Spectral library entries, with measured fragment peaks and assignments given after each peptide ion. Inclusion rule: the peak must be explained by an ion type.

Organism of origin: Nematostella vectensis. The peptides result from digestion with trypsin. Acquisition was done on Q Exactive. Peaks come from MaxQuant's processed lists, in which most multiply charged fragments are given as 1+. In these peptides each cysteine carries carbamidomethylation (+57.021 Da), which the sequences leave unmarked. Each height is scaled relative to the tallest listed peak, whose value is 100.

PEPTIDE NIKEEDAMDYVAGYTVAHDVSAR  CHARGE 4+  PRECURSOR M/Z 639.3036
(193.097,4.1) int. GY-CO
(200.139,14.5) a2
(201.123,2.5) int. TV
(221.091,2.0) int. GY
(228.134,7.4) b2
(247.075,4.3) int. MD
(251.103,9.3) int. DY-CO
(279.097,7.3) int. DY
(304.130,2.1) int. GYT-H2O
(318.112,1.9) int. DAM
(322.140,3.7) int. GYT
(333.188,2.3) y3
(393.176,4.5) int. AGYT
(432.256,13.9) y4
(523.720,7.5) b9^2+
(547.285,11.3) y5
(614.317,2.3) b5
(684.341,45.2) y6
(729.344,5.7) b6
(755.386,5.2) y7
(800.381,19.1) b7
(854.446,27.7) y8
(931.421,7.0) b8
(955.495,32.5) y9
(1046.439,47.2) b9
(1118.558,11.0) y10
(1157.563,3.1) y11-H2O
(1175.581,57.7) y11
(1209.512,12.6) b10
(1228.606,7.7) y12-H2O
(1246.617,100.0) y12
(1345.687,37.7) y13
(1508.748,46.3) y14
(1623.768,7.2) y15
Est. probability: 99%